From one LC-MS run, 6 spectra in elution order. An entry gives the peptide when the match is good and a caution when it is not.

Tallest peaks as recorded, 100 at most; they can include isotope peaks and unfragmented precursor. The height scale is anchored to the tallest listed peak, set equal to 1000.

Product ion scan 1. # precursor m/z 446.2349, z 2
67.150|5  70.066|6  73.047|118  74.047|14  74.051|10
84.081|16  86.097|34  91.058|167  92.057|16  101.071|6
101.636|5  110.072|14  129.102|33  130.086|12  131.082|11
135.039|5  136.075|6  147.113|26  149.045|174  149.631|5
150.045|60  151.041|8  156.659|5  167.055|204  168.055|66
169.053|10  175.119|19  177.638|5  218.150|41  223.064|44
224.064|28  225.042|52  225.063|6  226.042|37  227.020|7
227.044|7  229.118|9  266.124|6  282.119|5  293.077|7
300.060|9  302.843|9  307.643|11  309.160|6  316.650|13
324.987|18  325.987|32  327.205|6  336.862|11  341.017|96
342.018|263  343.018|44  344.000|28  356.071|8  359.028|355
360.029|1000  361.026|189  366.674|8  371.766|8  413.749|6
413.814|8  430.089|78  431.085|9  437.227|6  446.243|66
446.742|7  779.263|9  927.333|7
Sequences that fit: no peptide assigned
Precursor neutral mass: 890.455 Da

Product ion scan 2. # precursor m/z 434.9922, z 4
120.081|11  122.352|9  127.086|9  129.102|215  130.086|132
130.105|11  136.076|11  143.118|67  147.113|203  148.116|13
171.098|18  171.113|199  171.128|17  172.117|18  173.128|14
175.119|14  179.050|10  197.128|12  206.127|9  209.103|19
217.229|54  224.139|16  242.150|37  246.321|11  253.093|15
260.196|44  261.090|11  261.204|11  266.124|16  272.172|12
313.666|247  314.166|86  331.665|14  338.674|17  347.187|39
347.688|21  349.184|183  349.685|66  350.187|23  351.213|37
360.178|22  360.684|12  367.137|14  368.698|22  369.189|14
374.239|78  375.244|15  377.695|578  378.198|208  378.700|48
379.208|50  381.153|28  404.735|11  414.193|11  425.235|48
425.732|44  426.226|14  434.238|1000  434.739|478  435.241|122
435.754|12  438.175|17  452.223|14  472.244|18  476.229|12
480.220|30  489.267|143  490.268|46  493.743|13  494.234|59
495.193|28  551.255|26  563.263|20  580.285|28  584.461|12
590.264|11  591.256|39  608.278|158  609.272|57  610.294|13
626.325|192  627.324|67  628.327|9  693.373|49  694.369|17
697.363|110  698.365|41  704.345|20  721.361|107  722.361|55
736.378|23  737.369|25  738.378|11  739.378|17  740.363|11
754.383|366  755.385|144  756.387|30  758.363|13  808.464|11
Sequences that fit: none found
Precursor neutral mass: 1735.940 Da
Seems to contain ions of: LGAHDNLK (2+), giving y1 147.113, b2 171.113, b3 242.150, y2 260.196, y3 374.239, b4 379.208, y4 489.267, b5 494.234, b6 608.278, y5 626.325, y6 697.363, b7 721.361, y7 754.383

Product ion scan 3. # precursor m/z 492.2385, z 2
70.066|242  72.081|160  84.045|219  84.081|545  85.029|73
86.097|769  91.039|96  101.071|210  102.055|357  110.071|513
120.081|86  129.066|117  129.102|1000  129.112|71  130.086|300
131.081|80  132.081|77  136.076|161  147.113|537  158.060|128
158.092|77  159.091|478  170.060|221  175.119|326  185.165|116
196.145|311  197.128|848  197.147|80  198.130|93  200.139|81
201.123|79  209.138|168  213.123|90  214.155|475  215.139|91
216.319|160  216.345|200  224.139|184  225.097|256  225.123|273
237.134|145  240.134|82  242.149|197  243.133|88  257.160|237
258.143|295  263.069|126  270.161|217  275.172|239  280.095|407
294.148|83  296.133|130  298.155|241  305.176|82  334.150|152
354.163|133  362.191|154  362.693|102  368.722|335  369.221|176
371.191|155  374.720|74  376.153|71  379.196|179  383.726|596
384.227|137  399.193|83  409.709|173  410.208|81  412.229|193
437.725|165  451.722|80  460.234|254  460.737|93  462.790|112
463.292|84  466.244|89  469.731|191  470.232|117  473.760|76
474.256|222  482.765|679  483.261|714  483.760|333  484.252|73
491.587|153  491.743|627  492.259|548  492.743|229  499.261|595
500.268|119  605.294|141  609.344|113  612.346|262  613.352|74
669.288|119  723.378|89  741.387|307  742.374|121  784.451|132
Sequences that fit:
1) SHLM(ox)SHQK: likely, 70%
Precursor neutral mass: 982.462 Da
Fragment matches:
- 147.113: y1
- 275.172: y2
- 412.229: y3
- 499.261: y4
- 225.097: b2
- 129.102: y1-H2O
- 130.086: y1-NH3
- 257.160: y2-H2O
- 258.143: y2-NH3
- 371.191: y6-H2O++
- 84.045: imm Q-NH3
- 84.081: imm K-NH3
- 86.097: imm L/I
- 101.071: imm Q
- 110.071: imm H
- 500.268: y4 iso1

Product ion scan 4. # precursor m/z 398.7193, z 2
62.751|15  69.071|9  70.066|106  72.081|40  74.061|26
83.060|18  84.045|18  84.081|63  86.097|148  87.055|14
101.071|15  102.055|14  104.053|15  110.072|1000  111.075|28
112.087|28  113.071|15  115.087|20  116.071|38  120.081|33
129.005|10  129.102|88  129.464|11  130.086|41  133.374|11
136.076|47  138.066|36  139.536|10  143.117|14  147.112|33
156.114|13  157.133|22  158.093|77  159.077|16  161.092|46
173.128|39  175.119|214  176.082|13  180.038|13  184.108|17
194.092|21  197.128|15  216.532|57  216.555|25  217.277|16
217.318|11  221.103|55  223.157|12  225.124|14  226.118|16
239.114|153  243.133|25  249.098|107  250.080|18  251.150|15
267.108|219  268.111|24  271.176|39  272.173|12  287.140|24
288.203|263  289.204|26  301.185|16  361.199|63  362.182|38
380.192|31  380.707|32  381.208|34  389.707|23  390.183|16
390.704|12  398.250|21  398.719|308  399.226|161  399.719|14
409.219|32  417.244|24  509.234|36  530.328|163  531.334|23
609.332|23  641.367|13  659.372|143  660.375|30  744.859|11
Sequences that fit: unknown
Precursor neutral mass: 795.424 Da

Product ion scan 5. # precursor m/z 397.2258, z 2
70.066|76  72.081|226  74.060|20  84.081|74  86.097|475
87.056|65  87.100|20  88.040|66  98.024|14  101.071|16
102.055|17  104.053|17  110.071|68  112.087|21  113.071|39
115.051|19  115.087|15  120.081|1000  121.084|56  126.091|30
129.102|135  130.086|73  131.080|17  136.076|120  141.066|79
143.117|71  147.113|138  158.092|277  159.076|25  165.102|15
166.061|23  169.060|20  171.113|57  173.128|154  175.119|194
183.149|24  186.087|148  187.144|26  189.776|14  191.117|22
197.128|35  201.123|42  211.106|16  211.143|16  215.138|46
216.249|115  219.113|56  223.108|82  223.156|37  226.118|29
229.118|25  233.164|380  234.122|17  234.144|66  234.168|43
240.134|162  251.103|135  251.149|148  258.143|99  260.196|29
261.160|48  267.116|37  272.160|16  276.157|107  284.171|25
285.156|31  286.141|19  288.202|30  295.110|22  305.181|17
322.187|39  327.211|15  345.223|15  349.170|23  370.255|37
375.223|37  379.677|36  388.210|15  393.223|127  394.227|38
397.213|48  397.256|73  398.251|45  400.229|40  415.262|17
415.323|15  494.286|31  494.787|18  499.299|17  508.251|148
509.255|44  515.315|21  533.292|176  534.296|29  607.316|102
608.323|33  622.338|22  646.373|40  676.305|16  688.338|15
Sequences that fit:
1) FLGTVEK: likely, 70%
Precursor neutral mass: 792.437 Da
Fragment matches:
- 147.113: y1
- 276.157: y2
- 375.223: y3
- 533.292: y5
- 646.373: y6
- 261.160: b2
- 129.102: y1-H2O
- 130.086: y1-NH3
- 258.143: y2-H2O
- 233.164: a2
- 131.080: int(GT-CO)
- 141.066: int(GT-H2O)
- 143.117: int(LG-CO)
- 159.076: int(GT)
- 171.113: int(LG)
- 173.128: int(TV-CO)
- 201.123: int(TV)
- 211.106: int(VE-H2O)
- 229.118: int(VE)
- 272.160: int(LGT)
- 72.081: imm V
- 74.060: imm T
- 84.081: imm K-NH3
- 86.097: imm L/I
- 102.055: imm E
- 120.081: imm F
- 87.100: imm L/I iso1
- 121.084: imm F iso1
- 234.168: a2 iso1
- 534.296: y5 iso1

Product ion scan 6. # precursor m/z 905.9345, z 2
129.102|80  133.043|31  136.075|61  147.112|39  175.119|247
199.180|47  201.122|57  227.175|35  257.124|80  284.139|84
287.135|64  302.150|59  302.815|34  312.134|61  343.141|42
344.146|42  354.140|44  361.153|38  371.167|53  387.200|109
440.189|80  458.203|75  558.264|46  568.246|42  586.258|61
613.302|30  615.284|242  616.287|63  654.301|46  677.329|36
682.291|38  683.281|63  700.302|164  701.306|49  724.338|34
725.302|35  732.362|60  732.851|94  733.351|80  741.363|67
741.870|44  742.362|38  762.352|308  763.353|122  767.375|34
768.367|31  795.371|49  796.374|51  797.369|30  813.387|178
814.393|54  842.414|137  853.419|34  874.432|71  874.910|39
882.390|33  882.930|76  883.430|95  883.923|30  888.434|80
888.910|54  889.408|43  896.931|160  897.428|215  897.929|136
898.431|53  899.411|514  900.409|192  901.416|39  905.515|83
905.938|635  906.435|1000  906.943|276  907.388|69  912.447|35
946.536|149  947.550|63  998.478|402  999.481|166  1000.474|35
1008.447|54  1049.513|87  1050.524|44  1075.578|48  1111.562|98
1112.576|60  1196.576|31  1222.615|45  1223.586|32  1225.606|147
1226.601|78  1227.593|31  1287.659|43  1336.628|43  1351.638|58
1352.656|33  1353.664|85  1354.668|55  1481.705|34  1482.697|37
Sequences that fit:
1) VTC(cam)VEM(ox)EPLAEYVVR: toss-up, 50%
Precursor neutral mass: 1809.854 Da
Fragment matches:
- 175.119: y1
- 946.536: y8
- 1075.578: y9
- 1222.615: y10
- 1351.638: y11
- 201.122: b2
- 361.153: b3
- 1287.659: y11-CH4SO
- 343.141: b3-H2O
- 896.931: precursor-H2O++
- 897.428: precursor-NH3++
- 905.938: precursor++
- 133.043: imm C(cam)
- 136.075: imm Y
- 897.929: precursor-NH3++ iso1
- 898.431: precursor-NH3++ iso2
- 906.435: precursor++ iso1
- 906.943: precursor++ iso2

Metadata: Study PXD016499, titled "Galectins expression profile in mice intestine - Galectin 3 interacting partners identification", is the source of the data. Derived from Mus musculus. The sample: strain: C57BL/6; material: jejunum enterocytes. Protease: trypsin. Peptides were fragmented with HCD.